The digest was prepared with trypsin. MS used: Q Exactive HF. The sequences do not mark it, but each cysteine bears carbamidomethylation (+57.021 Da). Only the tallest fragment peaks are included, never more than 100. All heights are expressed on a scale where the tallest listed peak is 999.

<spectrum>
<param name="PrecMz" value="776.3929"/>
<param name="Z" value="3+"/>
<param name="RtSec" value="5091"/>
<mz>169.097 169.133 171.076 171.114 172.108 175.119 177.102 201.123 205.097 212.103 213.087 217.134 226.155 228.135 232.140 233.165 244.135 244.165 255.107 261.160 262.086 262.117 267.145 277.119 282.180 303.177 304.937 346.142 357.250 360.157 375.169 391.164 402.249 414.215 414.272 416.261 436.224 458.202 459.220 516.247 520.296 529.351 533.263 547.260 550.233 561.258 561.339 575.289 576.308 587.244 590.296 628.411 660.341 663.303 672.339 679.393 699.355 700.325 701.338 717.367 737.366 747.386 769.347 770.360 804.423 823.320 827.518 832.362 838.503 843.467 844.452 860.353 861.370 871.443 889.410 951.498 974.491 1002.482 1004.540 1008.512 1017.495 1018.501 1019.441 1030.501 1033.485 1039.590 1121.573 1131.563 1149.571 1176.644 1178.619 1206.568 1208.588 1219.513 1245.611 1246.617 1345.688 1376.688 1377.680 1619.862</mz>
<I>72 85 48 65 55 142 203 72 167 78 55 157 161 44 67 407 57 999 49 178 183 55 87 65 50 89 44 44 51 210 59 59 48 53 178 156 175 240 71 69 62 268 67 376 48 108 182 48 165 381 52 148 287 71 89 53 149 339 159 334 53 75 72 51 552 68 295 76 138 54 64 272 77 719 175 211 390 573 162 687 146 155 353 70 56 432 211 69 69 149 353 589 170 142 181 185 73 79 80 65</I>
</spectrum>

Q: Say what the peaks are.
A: 244.165 = y2; 357.250 = y3; 414.272 = y4; 561.339 = y5; 804.423 = y8; 951.498 = y9; 1008.512 = y10; 1178.619 = y12; 547.260 = b4; 660.341 = b5; 717.367 = b6; 871.443 = b8; 436.224 = b8^2; 1002.482 = b9; 1206.568 = b11; 1376.688 = b13; 226.155 = y2-H2O; 699.355 = b6-H2O; 974.491 = a9; 212.103 = internal GPG; 228.135 = internal GLG; 262.117 = internal GFG

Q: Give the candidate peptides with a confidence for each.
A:
  NRFEIGPGMFGLGFGGEFGLPK | secure

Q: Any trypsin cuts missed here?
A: It contains 1, located after R2.

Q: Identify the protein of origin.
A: FAS1 domain-containing protein (DPMN_084567, A0A9D3YET0), residues 84 to 105; it is shared, with other genes numbering 1.